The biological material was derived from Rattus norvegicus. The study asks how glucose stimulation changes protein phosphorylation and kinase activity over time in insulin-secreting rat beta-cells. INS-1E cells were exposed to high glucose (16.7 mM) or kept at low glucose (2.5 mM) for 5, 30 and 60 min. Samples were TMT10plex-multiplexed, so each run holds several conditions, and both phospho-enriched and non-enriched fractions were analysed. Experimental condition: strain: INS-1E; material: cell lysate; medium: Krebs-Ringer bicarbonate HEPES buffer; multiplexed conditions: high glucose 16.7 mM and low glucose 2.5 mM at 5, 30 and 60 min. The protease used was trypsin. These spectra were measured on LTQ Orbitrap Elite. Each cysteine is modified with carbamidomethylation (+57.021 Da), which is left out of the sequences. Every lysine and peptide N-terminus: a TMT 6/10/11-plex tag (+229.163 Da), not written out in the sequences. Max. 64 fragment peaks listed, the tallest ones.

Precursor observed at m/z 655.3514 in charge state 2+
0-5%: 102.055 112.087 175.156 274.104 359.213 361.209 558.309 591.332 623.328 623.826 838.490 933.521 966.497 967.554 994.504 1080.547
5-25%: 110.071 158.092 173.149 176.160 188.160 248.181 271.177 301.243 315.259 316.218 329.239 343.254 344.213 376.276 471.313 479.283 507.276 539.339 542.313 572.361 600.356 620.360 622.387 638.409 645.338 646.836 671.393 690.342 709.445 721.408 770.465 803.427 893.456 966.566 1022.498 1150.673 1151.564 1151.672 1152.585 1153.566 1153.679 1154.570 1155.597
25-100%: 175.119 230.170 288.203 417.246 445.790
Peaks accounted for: y1 +R at 175.119, y2 +L at 288.203, y3 +E at 417.246, y6 +TGD at 690.342, y7 +I at 803.427, y8 +Y at 966.497, b1 +N at 344.213, b2 +Y at 507.276, b3 +I at 620.360, b4 +T at 721.408, b6 +GD at 893.456, b7 +E at 1022.498, y1-NH3 at 158.092, y2-NH3 at 271.177, a1 at 316.218, a2 at 479.283, a7 at 994.504, p-NH3++ at 646.836, int. TGD at 274.104, imm(E) at 102.055, imm(R-NH3) at 112.087, tag ion at 230.170
Best hit: NYITGDELR
Est. probability: 99%
Next best: n/a
Bonds covered: 7 of 8 | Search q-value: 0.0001 | Taxon: Rattus norvegicus | Neutral mass: 1308.688 Da | Residues the ladder does not order: G5-D6